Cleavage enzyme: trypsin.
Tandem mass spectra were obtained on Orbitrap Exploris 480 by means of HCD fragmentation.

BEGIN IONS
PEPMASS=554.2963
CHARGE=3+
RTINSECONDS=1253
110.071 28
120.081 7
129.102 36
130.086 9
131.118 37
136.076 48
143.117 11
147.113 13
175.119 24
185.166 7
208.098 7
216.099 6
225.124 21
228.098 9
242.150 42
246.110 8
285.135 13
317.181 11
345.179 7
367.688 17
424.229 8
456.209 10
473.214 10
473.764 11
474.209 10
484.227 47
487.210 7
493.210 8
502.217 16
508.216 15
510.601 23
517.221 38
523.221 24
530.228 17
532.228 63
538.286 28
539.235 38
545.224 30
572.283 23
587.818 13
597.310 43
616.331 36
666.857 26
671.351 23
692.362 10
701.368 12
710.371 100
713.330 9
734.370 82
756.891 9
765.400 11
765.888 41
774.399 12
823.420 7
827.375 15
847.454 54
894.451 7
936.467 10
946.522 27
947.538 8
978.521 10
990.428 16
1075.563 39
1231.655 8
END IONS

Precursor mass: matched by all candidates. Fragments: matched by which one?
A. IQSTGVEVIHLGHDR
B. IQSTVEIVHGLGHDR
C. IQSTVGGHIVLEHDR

Answer: A
Matched b and y ions per candidate: 18 for A, 9 for B and 9 for C.

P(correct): 0.99
Annotation: imm H = 110.07, y1 = 175.12, QS internal = 216.10, b2-NH3 = 225.12, STG-H2O internal = 228.10, b2 = 242.15, STG internal = 246.11, STGV internal = 345.18, y6++ = 367.69, y7++ = 424.23, y8++ = 473.76, y4 = 484.23, y9++ = 538.29, y10++ = 587.82, y5 = 597.31, y11++ = 616.33, y12++ = 666.86, y13-H2O++ = 701.37, y13++ = 710.37, y6 = 734.37, y14-H2O++ = 765.40, y14-NH3++ = 765.89, y14++ = 774.40, y7 = 847.45, y8 = 946.52, y9 = 1075.56, y11 = 1231.66